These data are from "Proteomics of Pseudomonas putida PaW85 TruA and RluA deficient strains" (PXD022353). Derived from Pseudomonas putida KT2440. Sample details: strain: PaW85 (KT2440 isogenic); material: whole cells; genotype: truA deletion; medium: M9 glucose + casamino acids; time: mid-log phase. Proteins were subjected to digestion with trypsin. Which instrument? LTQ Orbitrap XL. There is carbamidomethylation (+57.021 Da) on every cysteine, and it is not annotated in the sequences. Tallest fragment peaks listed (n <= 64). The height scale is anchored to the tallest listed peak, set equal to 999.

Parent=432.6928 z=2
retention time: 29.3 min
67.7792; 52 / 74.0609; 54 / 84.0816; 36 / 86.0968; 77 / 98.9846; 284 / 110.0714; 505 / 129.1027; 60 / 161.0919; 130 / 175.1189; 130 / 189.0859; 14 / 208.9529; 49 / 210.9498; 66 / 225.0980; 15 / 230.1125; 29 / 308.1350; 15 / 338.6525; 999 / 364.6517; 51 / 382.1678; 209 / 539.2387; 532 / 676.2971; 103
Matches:
  TSHGCFR 0.99
PTMs: only the fixed ones | Formula: C35H53N13O11S | Monoisotopic mass: 863.3708 Da | Precursor error: +0.3 ppm | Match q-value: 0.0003 | Organism: Pseudomonas putida | Precursor neutral mass: 863.371 Da | Residues the ladder does not order: G4-F6
Annotated peaks:
ion	m/z
a1	74.06
imm(H)	110.07
a2	161.09
y1	175.12
b2	189.09
internal SH	225.10
b3-H2O	308.14
y5(2+)	338.65
y6(2+)	382.17
y4	539.24
y5	676.30